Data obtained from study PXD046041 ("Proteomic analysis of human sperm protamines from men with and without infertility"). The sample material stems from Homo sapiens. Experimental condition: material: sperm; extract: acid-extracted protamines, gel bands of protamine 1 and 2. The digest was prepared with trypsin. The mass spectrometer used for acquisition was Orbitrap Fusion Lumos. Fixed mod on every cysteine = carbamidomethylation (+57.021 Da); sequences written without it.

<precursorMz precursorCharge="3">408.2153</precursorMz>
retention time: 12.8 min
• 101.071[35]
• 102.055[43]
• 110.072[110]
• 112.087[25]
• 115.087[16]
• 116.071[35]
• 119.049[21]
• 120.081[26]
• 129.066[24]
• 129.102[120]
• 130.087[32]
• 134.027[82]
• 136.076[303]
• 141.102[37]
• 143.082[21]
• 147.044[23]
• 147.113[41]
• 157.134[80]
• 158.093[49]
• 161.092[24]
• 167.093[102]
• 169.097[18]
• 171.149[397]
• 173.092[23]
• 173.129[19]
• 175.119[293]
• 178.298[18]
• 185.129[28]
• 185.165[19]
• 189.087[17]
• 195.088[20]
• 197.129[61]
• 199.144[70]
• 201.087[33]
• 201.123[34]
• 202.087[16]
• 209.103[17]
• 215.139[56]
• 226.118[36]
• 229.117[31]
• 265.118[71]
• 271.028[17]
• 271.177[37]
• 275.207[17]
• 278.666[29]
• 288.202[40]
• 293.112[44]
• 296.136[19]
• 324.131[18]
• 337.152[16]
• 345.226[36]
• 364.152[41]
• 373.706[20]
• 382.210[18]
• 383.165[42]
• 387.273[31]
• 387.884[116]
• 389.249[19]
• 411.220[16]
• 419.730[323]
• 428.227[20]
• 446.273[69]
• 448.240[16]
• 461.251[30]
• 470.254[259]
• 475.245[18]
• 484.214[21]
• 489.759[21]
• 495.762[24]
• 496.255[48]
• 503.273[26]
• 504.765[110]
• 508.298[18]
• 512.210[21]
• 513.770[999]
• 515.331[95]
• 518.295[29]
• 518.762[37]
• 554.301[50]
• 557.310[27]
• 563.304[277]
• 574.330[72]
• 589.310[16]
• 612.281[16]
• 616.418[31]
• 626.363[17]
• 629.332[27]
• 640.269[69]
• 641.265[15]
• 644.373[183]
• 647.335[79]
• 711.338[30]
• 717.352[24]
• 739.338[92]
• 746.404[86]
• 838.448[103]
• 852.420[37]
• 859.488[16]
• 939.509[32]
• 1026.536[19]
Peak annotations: 147.113 (y1 +K), 275.207 (y2 +K), 389.249 (y3 +N), 518.295 (y4 +E), 647.335 (y5 +E), 746.404 (y6 +V), 373.706 (y6^2), 859.488 (y7 +I), 293.112 (b2 +YE), 364.152 (b3 +A), 129.102 (y1-18), 130.087 (y1-17), 629.332 (y5-18), 265.118 (a2), 102.055 (immonium E), 136.076 (immonium Y)
Putative peptide: YEAIVEENKK
Confidence: highly likely
Modifications: none
Molecular formula: C54H87N13O19
Calculated monoisotopic mass: 1221.6241 Da
Mass error: -0.0 ppm
Intensity explained: 15%
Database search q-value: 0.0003
From protein: c-Myc-binding protein (MYCBP, Q99417)
Species: Homo sapiens
Residues the ladder does not order: Y1-E2